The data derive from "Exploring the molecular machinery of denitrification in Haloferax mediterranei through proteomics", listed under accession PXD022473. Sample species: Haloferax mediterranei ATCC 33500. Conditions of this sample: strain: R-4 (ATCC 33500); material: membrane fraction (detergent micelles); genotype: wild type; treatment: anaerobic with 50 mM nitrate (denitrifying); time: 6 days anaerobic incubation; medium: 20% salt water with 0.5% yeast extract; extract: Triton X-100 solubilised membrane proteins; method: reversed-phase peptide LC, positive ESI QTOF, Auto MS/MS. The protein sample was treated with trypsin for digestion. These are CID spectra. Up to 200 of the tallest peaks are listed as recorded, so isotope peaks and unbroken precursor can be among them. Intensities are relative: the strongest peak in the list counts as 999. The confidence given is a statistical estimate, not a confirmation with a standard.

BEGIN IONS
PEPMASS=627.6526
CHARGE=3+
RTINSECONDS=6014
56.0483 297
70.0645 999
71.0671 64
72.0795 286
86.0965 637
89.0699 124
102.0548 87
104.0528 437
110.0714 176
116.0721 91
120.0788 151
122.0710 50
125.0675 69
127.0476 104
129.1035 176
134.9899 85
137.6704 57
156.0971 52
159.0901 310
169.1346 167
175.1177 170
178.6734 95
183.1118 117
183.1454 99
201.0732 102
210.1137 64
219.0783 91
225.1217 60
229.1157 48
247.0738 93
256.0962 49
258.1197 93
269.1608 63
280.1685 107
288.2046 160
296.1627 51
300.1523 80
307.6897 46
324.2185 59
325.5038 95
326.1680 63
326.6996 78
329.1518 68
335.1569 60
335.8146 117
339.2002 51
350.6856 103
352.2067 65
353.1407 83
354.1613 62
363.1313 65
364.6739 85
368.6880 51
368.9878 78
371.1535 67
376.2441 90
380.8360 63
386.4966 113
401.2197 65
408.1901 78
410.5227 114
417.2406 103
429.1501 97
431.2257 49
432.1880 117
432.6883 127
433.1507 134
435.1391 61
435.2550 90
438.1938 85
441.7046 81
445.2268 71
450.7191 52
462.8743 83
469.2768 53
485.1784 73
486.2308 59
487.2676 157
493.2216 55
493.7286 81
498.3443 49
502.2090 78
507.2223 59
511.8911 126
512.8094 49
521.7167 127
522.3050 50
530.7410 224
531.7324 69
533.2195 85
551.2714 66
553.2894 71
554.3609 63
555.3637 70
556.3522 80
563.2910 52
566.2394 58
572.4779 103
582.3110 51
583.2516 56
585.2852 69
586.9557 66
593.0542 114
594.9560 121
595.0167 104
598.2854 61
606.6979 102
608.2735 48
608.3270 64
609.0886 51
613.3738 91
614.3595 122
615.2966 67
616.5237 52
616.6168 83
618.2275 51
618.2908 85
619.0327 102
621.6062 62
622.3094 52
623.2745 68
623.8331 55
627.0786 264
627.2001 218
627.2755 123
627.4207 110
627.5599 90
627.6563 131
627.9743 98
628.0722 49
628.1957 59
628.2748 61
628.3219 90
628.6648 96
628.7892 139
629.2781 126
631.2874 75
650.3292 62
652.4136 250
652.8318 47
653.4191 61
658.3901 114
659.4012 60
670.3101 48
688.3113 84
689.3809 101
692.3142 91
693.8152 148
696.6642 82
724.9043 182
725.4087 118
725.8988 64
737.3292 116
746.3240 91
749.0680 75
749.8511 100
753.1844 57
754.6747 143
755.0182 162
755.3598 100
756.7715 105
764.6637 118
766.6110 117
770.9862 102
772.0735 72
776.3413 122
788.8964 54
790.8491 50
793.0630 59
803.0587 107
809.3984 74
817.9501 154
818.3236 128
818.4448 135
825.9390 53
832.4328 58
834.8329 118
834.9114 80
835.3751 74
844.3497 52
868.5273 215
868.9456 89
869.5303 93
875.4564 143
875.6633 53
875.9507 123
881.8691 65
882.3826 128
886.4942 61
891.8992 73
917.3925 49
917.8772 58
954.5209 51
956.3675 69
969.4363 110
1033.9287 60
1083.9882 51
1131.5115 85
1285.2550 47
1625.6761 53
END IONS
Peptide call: MDWALQHMPILQELR
Confidence: high
Modifications: none
Molecular formula: C84H133N23O22S2
Explained intensity: 27%
Cleavages seen: 10 of 14
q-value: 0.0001
Source protein: Adenosylhomocysteinase (sam1, I3R100)
Organism: Haloferax mediterranei
Order not shown by the fragments: L5-H7, P9-I10, L11-Q12
Peak assignments: 175.12 (y1) | 288.20 (y2) | 417.24 (y3) | 658.39 (y5) | 868.53 (y7) | 689.38 (y11^2) | 724.90 (y12^2) | 817.95 (y13^2) | 875.46 (y14^2) | 247.07 (b2) | 433.15 (b3) | 882.38 (b7) | 441.70 (b7^2) | 507.22 (b8^2) | 623.83 (y10-18^2) | 432.69 (b7-18^2) | 219.08 (a2) | 627.66 (precursor^3) | 486.23 (int DWAL) | 70.06 (immonium P) | 86.10 (immonium L/I) | 102.05 (immonium E) | 104.05 (immonium M) | 110.07 (immonium H) | 159.09 (immonium W) | 71.07 (immonium P iso1) | 725.41 (y12^2 iso1) | 818.44 (y13^2 iso1) | 869.53 (y7 iso1) | 875.95 (y14^2 iso1)